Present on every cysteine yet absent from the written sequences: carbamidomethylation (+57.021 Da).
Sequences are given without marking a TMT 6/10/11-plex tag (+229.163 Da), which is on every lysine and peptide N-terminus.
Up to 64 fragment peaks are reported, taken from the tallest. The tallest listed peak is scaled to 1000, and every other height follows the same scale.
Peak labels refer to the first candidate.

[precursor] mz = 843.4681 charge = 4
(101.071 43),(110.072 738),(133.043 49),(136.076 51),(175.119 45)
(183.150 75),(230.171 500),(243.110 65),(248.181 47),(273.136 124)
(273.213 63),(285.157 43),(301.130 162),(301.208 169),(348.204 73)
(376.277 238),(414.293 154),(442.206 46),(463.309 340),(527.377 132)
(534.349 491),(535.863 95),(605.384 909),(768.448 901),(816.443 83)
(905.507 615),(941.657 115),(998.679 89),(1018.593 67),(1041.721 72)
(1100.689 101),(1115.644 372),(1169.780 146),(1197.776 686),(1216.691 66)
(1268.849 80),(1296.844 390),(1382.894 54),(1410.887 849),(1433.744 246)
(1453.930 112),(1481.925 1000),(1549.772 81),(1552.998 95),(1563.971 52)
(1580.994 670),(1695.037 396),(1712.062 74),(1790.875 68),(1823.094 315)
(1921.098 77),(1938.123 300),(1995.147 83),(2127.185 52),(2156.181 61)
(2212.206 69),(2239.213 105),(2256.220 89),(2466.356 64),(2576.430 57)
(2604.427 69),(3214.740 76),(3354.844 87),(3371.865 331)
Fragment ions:
376.277 y(1)
463.309 y(2)
534.349 y(3)
605.384 y(4)
768.448 y(5)
905.507 y(6)
1018.593 y(7)
1115.644 y(8)
1216.691 y(9)
1433.744 y(11)
1790.875 y(14)
301.208 b(1)
414.293 b(2)
527.377 b(3)
941.657 b(5)
998.679 b(6)
1197.776 b(8)
1296.844 b(9)
1410.887 b(10)
1481.925 b(11)
1580.994 b(12)
1695.037 b(13)
1823.094 b(14)
1938.123 b(15)
1995.147 b(16)
2256.220 b(18)
2466.356 b(20)
1563.971 b(12)-NH3
1921.098 b(15)-NH3
2239.213 b(18)-NH3
273.213 a(1)
1169.780 a(8)
1268.849 a(9)
1382.894 a(10)
1453.930 a(11)
1552.998 a(12)
243.110 int NQ
273.136 int HY-CO
285.157 int VNA
301.130 int HY
348.204 int PLH
101.071 imm Q
110.072 imm H
133.043 imm C(cam)
136.076 imm Y
230.171 whole tag
Peptide call: ALLGKGAQVNAVNQN(deam)GCTPLHYAASK, 0.98
Modifications: deamidation on N15; Molecular formula: C139[13C]12H247N38[15N]3O43S; Monoisotopic mass: 3369.8436 Da; Error: -0.1 ppm; Backbone bonds with an ion: 23 of 25; Protein match: 26S proteasome non-ATPase regulatory subunit 10 (PSMD10, O75832); Position in protein: 91-116; Protein's organism: Homo sapiens; Residues the ladder does not order: G4-K5, A7-Q8

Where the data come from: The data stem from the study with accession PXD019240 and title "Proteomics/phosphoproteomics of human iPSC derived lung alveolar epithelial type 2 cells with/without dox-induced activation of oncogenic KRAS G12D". The sample was prepared from Homo sapiens. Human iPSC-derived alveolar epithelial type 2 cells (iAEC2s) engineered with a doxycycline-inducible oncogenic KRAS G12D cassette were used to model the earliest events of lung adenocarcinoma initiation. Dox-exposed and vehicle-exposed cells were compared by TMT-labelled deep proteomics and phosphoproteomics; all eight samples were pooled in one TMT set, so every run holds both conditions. Digestion enzyme: trypsin. The mass spectrometer used for acquisition was Q Exactive HF-X. Where isotope peaks gave a fragment's charge, it was converted to its singly charged m/z.